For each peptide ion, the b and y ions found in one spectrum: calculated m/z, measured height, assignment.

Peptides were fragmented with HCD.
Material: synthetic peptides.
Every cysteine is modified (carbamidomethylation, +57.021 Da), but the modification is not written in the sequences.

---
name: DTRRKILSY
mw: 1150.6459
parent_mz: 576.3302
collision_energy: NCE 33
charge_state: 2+
peaks:
  182.081: 6.1  # y1
  269.113: 6.6  # y2
  329.193: 1.5  # b5^2
  385.735: 1.2  # b6^2
  442.277: 4.4  # b7^2
  485.793: 6.2  # b8^2
  518.817: 100.0  # y8^2
  529.284: 1.7  # b4
  623.376: 1.3  # y5
  779.477: 1.5  # y6

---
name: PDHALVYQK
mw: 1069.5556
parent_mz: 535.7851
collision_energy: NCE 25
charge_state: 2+
peaks:
  147.113: 18.9  # y1
  213.087: 14.7  # b2
  275.171: 8.5  # y2
  350.146: 19.5  # b3
  398.703: 4.6  # b7^2
  421.183: 20.3  # b4
  429.745: 100.0  # y7^2
  438.235: 22.2  # y3
  462.732: 5.3  # b8^2
  487.259: 31.0  # y8^2
  534.267: 18.7  # b5
  537.303: 13.5  # y4
  633.336: 25.5  # b6
  650.387: 22.9  # y5
  721.424: 28.9  # y6
  796.399: 11.0  # b7
  858.483: 18.2  # y7
  924.457: 13.9  # b8
  973.510: 5.0  # y8

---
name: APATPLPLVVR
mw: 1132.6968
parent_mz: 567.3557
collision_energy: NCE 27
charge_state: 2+
peaks:
  169.097: 17.7  # b2
  175.119: 3.2  # y1
  240.134: 15.2  # b3
  274.187: 0.8  # y2
  292.200: 1.0  # y5^2
  341.182: 42.5  # b4
  397.268: 9.9  # y7^2
  438.235: 0.8  # b5
  447.792: 7.4  # y8^2
  531.837: 23.4  # y10^2
  551.319: 3.3  # b6
  583.393: 13.6  # y5
  696.477: 3.1  # y6
  793.529: 100.0  # y7
  894.577: 13.0  # y8
  965.614: 18.3  # y9
  1062.667: 0.7  # y10

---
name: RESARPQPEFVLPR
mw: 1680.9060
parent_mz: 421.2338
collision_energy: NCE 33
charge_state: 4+
peaks:
  136.589: 1.9  # y2^2
  175.119: 30.0  # y1
  193.132: 1.5  # y3^2
  233.130: 0.7  # b6^3
  242.666: 0.3  # y4^2
  272.172: 57.9  # y2
  275.816: 0.5  # b7^3
  286.151: 1.3  # b2
  300.664: 10.8  # b5^2
  308.167: 0.3  # b8^3
  316.200: 0.2  # y5^2
  349.191: 4.0  # b6^2
  373.183: 1.0  # b3
  385.256: 47.5  # y3
  413.220: 98.5  # b7^2
  429.248: 0.3  # y7^2
  444.220: 0.9  # b4
  461.746: 4.4  # b8^2
  484.324: 29.5  # y4
  526.268: 100.0  # b9^2
  599.802: 46.6  # b10^2
  631.393: 26.5  # y5
  649.336: 13.9  # b11^2
  655.372: 0.2  # y11^2
  697.374: 0.5  # b6
  760.435: 1.4  # y6
  1051.528: 0.3  # b9

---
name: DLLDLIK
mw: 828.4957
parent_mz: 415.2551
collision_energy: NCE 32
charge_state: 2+
peaks:
  147.113: 35.4  # y1
  229.118: 57.8  # b2
  260.197: 35.8  # y2
  342.202: 79.5  # b3
  373.281: 24.1  # y3
  457.229: 4.8  # b4
  488.308: 39.7  # y4
  601.392: 100.0  # y5
  714.476: 11.9  # y6

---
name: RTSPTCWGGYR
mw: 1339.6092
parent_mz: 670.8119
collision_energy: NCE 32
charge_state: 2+
peaks:
  175.119: 100.0  # y1
  258.156: 9.0  # b2
  338.182: 5.0  # y2
  345.188: 27.6  # b3
  452.225: 13.8  # y4
  473.714: 6.0  # b8^2
  498.721: 23.4  # y8^2
  502.224: 5.7  # b9^2
  542.237: 8.0  # y9^2
  543.289: 15.8  # b5
  583.756: 5.5  # b10^2
  638.305: 27.2  # y5
  703.319: 33.2  # b6
  798.335: 15.3  # y6
  889.398: 30.7  # b7
  899.383: 11.2  # y7
  946.420: 27.7  # b8
  996.436: 61.4  # y8
  1003.441: 56.4  # b9
  1083.468: 52.5  # y9
  1166.505: 42.2  # b10
  1184.515: 83.7  # y10